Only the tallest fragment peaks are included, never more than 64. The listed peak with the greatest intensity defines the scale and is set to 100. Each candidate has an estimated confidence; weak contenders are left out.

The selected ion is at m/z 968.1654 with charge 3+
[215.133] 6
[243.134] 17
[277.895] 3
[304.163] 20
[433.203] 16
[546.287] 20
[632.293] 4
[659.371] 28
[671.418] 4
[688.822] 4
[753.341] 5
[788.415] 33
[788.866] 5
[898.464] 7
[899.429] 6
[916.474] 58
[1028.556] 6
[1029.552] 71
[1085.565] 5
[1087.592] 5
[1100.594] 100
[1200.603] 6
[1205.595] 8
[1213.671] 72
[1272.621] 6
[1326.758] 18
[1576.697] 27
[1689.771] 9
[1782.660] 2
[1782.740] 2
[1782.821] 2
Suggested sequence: IELNGNKFTEDDEAIIALQELLEER, probability 99%
Modified residues: none | Matched intensity: 89% | Cleavages seen: 13 of 24 | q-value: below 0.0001 | Source protein: Ran GTPase activating protein 1 (SMACR_02927, A0A8S8ZUX9) | Location: 315-339 | Protein's organism: Sordaria macrospora | Order not fixed by the main ion series: I1-E2, L3-F8, T9-D12, L18-Q19, E24-R25
Peaks accounted for:
| m/z | ion |
|---|---|
| 304.163 | y2 |
| 433.203 | y3 |
| 546.287 | y4 |
| 659.371 | y5 |
| 788.415 | y6 |
| 1029.552 | y8 |
| 1100.594 | y9 |
| 1213.671 | y10 |
| 1326.758 | y11 |
| 243.134 | b2 |
| 916.474 | b8 |
| 688.822 | b12++ |
| 753.341 | b13++ |
| 1576.697 | b14 |
| 788.866 | b14++ |
| 1689.771 | b15 |
| 898.464 | b8-H2O |

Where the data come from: Biological source: Sordaria macrospora. Experimental condition: strain: R19027 (wild type); genotype: wild type; genome: PRJNA391581; material: mycelium; time: 7 days; medium: BMM liquid medium; method: trypsin digestion, pH 8. Proteins were proteolysed with trypsin.